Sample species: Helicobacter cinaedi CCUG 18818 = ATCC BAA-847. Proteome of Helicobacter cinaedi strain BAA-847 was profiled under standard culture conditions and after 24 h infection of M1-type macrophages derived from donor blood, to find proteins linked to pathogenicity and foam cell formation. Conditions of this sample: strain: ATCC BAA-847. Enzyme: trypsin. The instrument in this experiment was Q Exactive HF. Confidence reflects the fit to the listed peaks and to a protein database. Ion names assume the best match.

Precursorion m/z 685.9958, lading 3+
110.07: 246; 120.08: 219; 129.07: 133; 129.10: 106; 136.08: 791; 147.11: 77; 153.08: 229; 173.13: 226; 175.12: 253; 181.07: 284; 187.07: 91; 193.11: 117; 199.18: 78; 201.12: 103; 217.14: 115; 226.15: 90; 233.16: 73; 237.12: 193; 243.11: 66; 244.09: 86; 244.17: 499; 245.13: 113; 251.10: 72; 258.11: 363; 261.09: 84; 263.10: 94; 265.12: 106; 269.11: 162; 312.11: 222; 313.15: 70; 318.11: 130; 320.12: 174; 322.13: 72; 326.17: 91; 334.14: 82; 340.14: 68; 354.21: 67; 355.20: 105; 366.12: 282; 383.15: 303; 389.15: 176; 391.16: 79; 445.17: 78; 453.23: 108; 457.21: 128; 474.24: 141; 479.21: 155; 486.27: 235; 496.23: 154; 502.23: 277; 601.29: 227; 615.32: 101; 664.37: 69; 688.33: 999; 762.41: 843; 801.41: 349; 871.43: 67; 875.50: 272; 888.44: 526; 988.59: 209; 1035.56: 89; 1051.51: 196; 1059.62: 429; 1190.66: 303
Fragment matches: 147.11 is y1; 244.17 is y2; 486.27 is y4; 601.29 is y5; 688.33 is y6; 801.41 is y7; 888.44 is y8; 1051.51 is y9; 129.07 is b2; 258.11 is b3; 389.15 is b4; 502.23 is b5; 615.32 is b6; 129.10 is y1-H2O; 226.15 is y2-H2O; 354.21 is y3-H2O; 355.20 is y3-NH3; 474.24 is a5; 173.13 is int. SL-CO; 187.07 is int. GE; 201.12 is int. SL; 217.14 is int. ML-CO; 243.11 is int. NQ; 244.09 is int. DGA; 245.13 is int. ML; 251.10 is int. YS; 261.09 is int. EM; 263.10 is int. FD; 318.11 is int. GEM; 320.12 is int. FDG; 391.16 is int. FDGA; 445.17 is int. SDNQ; 120.08 is imm F; 136.08 is imm Y
Best hit: AGEMLIFDGAYSLSDNQPK
Probability: 0.99
Modifications: none
Molecular formula: C90H138N22O31S
Theoretical neutral mass: 2054.9619 Da
Error: +1.8 ppm
Bond coverage: 13 of 18
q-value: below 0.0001
Precursor neutral mass: 2054.966 Da